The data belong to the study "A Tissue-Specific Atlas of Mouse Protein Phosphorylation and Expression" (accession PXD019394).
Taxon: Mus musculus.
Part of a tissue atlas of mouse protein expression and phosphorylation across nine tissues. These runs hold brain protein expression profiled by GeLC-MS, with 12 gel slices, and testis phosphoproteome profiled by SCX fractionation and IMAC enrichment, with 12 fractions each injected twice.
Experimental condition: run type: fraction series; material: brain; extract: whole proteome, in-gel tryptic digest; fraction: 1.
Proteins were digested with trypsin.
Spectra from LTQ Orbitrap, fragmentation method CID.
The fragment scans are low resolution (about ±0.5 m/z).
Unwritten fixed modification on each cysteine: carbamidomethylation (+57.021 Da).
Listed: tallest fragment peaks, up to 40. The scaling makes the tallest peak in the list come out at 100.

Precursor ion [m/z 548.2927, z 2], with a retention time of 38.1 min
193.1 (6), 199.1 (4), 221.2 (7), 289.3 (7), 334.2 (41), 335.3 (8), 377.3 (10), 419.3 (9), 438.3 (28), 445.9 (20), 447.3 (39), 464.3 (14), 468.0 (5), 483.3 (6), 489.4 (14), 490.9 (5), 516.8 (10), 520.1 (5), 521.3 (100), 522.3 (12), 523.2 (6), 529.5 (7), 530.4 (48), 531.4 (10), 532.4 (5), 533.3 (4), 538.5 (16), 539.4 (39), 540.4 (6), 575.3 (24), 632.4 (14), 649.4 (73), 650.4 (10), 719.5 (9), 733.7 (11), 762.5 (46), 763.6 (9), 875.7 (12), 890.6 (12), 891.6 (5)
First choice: GYLLQGSTTR - 99%
Calculated monoisotopic mass: 1094.5720 Da
Protein match: CUB and Sushi multiple domains 2 (Csmd2, V9GX34)
Position in protein: 3285-3294
Precursor neutral mass: 1094.571 Da
Order not shown by the fragments: T8-R10
Peak annotations:
* 377.3 = y3
* 464.3 = y4
* 521.3 = y5
* 649.4 = y6
* 762.5 = y7
* 875.7 = y8
* 438.3 = y8^2
* 520.1 = y9^2
* 221.2 = b2
* 334.2 = b3
* 447.3 = b4
* 575.3 = b5
* 632.4 = b6
* 719.5 = b7
* 193.1 = a2
* 419.3 = a4
* 539.4 = p-18^2
* 522.3 = y5 iso1
* 650.4 = y6 iso1
* 763.6 = y7 iso1